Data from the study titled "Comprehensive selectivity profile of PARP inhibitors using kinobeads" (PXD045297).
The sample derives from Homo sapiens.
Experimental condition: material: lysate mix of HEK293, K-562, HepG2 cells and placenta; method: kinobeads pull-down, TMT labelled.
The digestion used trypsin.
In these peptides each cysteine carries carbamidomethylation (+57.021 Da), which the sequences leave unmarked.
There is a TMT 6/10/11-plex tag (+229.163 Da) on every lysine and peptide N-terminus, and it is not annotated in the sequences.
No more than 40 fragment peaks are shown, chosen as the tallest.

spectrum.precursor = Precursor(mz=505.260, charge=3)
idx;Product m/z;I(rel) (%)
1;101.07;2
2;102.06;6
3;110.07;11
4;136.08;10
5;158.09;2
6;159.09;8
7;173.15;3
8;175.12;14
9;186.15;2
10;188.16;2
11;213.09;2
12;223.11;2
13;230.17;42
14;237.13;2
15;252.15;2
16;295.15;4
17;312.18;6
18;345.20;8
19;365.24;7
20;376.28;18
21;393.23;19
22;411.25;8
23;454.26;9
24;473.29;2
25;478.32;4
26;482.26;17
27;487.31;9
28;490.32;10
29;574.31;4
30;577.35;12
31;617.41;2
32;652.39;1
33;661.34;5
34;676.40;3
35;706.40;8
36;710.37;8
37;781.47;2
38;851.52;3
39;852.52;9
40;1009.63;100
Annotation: 175.12 y1 +R; 312.18 y2 +H; 411.25 y3 +V; 574.31 y4 +Y; 661.34 y5 +S; 393.23 b1 +Y; 577.35 b3 +LA; 706.40 b4 +E; 158.09 y1-NH3; 295.15 y2-NH3; 365.24 a1; 478.32 a2; 102.06 imm. E; 110.07 imm. H; 136.08 imm. Y; 230.17 cleaved tag
Peptide call: YLAEM[Oxidation]SYVHR [firm, 99%]
Calculated mass: 1512.7598 Da
Share of listed intensity explained: 42%
Cleavages seen: 8 of 9
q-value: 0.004
Protein: Ephrin type-B receptor 4 (EPHB4, P54760)
Residues: 730-739
Taxon: Homo sapiens
Residues whose order the peaks leave open: L2-A3